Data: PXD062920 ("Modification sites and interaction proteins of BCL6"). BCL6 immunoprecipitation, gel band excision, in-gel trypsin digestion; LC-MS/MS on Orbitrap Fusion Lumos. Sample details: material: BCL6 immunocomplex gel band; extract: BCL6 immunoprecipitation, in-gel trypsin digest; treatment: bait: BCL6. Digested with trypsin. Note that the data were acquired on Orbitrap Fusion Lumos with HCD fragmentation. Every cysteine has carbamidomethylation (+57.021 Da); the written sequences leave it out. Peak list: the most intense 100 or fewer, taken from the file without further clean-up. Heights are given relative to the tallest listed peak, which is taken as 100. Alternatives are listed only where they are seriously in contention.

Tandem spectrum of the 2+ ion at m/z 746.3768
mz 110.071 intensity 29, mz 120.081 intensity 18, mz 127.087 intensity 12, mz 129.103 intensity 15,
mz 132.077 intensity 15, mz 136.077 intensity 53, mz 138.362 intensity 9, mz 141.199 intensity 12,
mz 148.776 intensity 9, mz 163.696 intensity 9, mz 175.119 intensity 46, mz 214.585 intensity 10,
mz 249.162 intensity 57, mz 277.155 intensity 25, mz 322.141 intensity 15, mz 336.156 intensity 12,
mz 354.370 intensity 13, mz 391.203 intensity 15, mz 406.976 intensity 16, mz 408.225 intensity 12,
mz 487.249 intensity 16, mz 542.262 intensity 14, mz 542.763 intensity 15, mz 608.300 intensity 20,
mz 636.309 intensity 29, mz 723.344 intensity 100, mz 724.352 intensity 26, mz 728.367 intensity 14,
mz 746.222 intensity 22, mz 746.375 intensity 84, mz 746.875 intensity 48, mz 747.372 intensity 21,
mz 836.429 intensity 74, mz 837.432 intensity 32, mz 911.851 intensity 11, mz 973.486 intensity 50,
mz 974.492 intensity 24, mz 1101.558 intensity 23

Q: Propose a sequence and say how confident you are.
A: YLNQHLSGFGAER
Probability: 90%

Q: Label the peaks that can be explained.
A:
110.07 imm H
120.08 imm F
136.08 imm Y
175.12 y1
249.16 a2
277.16 b2
391.20 b3
487.25 y9^2+
542.26 y10-18^2+
542.76 y10-17^2+
608.30 y11^2+
636.31 y6
723.34 y7
724.35 y7 iso1
746.38 p^2+
746.88 p^2+ iso1
747.37 p^2+ iso2
836.43 y8
837.43 y8 iso1
973.49 y9
974.49 y9 iso1
1101.56 y10

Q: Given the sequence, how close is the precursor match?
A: The calculated m/z equals 746.3706; accordingly, the error equals +8.3 ppm.

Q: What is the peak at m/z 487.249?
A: For m/z 487.249, the assignment is y9^2+: the last 9 residues (HLSGFGAER), charge 2+.

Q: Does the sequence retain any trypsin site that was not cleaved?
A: Count: 0.

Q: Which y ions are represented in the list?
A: y1, y6, y7, y8, y9, y10 and y11.